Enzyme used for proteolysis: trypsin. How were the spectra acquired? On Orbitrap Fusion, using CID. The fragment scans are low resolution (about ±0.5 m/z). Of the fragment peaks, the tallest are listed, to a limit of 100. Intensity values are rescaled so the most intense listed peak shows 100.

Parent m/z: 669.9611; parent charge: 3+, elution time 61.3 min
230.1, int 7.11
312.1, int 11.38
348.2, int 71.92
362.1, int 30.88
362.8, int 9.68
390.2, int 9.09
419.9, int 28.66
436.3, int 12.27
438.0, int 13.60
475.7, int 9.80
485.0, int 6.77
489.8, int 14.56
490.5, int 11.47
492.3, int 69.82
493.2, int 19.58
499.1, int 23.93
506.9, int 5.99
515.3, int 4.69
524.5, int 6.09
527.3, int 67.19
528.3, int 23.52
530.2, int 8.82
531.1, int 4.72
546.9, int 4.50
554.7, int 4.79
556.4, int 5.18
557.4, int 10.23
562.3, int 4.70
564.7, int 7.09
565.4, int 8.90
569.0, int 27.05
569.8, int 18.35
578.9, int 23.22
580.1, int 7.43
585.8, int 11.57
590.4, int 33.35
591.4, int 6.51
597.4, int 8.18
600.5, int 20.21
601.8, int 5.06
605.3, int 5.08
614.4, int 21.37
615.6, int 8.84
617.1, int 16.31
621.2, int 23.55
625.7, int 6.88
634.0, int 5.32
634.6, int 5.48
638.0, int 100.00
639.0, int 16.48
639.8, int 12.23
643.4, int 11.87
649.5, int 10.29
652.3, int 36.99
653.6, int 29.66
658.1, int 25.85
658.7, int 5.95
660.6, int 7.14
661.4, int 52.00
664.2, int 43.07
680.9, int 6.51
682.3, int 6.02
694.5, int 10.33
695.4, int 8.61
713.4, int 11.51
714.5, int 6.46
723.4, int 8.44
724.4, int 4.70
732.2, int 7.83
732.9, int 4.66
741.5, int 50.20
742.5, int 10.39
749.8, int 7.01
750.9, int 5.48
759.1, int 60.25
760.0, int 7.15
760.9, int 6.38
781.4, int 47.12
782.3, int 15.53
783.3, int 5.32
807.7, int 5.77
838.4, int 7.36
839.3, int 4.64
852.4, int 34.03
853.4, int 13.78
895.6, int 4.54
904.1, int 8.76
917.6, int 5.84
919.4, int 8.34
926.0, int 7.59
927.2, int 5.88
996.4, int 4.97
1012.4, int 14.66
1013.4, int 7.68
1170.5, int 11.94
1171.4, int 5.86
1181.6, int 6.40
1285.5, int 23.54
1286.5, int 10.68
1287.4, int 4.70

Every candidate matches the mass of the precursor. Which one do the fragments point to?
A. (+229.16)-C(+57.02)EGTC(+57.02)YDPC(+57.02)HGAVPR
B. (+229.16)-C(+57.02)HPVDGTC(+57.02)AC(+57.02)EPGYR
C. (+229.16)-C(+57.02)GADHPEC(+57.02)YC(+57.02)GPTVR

Option B, (+229.16)-C(+57.02)HPVDGTC(+57.02)AC(+57.02)EPGYR. The b and y ions that match come to 5 for A, 27 for B and 10 for C.

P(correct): 99%
Fragment annotation:
m/z 362.1: a1+ or b4++
m/z 390.2: b1+
m/z 419.9: b5++
m/z 489.8: b7-H2O++
m/z 492.3: y4+
m/z 493.2: y4+ isotope
m/z 499.1: b7++
m/z 506.9: y8++
m/z 527.3: b2+
m/z 528.3: b2+ isotope
m/z 557.4: y9++
m/z 578.9: b8++
m/z 585.8: y10++
m/z 614.4: b9++
m/z 621.2: y5+
m/z 643.4: y11++
m/z 664.2: p-H2O+++
m/z 694.5: b10++
m/z 723.4: b4+
m/z 724.4: b4+ isotope
m/z 741.5: y13++
m/z 749.8: b11-H2O++
m/z 759.1: b11++
m/z 781.4: y6+
m/z 782.3: y6+ isotope
m/z 838.4: b5+
m/z 839.3: b5+ isotope
m/z 852.4: y7+
m/z 853.4: y7+ isotope
m/z 895.6: b6+
m/z 917.6: b14++
m/z 996.4: b7+
m/z 1012.4: y8+
m/z 1013.4: y8+ isotope
m/z 1170.5: y10+
m/z 1171.4: y10+ isotope
m/z 1285.5: y11+
m/z 1286.5: y11+ isotope